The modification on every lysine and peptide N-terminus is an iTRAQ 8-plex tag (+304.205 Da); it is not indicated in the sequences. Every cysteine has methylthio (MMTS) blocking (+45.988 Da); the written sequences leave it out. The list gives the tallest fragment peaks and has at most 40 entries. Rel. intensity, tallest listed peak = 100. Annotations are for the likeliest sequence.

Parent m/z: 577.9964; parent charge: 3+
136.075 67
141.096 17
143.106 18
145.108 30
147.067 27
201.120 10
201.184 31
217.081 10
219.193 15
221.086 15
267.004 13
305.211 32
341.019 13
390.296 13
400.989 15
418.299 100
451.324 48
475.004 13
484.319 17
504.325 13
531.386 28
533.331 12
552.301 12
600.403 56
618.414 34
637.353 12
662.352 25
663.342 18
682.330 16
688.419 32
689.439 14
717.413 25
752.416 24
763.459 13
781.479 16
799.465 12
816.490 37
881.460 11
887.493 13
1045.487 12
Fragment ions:
- 136.075: Imm-Y
- 418.299: b1
- 531.386: b2
- 600.403: b3-H2O
- 618.414: b3
- 688.419: y6-CH4SO
- 752.416: y6
- 763.459: b4-H2O
- 781.479: b4
Potential peptides: {"IISYAQGFM[Oxidation]LLR": "high"}
Calculated monoisotopic mass: 1730.9696 Da
Backbone bonds with an ion: 5 of 11
Observed mass: 1730.967 Da
Order not fixed by the main ion series: A5-Q6, G7-R12

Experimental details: Taxonomy: Homo sapiens. enzyme=trypsin. MS instrument: TripleTOF 5600.